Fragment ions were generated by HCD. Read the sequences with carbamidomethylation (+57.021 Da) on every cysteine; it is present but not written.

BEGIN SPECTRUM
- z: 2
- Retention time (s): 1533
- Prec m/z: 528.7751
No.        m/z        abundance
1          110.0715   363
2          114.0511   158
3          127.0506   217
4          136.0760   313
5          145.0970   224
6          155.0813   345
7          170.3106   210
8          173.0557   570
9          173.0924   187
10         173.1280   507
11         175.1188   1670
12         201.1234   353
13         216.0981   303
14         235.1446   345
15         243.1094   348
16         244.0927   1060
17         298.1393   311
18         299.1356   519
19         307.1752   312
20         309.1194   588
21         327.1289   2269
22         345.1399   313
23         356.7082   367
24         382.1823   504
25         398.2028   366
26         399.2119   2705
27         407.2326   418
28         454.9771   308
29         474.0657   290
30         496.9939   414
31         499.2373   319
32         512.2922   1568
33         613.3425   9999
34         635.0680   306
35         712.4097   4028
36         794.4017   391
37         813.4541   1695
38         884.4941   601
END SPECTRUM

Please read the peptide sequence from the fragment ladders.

The precursor, m/z 528.7751 with charge state 2+, has neutral mass 1055.536 Da.

From the C-terminus, the y series, with water plus one proton (19.018) as its origin:
y1 175.1188: +156.1010 = R
y3 399.2119: +224.0931 = a gap that fits H + S (order open)
y4 512.2922: +113.0803 = L/I
y5 613.3425: +101.0503 = T
y6 712.4097: +99.0672 = V
y7 813.4541: +101.0444 = T
y8 884.4941: +71.0400 = A
Gap from the last y ion to MH+: 172.05 = a gap that fits D + G (order open)

Reading from the N-terminal end, the b series starts at a proton (1.007):
b2 173.0557: +172.0484 = a gap that fits D + G (order open)
b3 244.0927: +71.0370 = A
b4 345.1399: +101.0472 = T

Reading, N- to C-terminus: [172.0484 Da]ATVTL[224.0931 Da]R (unresolved stretches are given as masses). Read L as L or I.

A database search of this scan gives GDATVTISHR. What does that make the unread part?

- GD: calculated 172.048, observed 172.0484
- SH: calculated 224.091, observed 224.0931
Its calculated mass is 1055.536 Da, and the precursor gives 1055.536.

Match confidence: 0.99
Fragment assignments: y5 = 613.3425, y6 = 712.4097, y3 = 399.2119, b4-H2O = 327.1289, y7 = 813.4541, y1 = 175.1188, y4 = 512.2922, b3 = 244.0927, y8 = 884.4941, b2 = 173.0557, internal-TV-CO = 173.1280, y3-NH3 = 382.1823, y7++ = 407.2326, y6++ = 356.7082, imm. H = 110.0715, internal-TV = 201.1234, internal-AT-H2O = 155.0813, b4 = 345.1399, y5++ = 307.1752, a3 = 216.0981, internal-AT-CO = 145.0970, internal-AT = 173.0924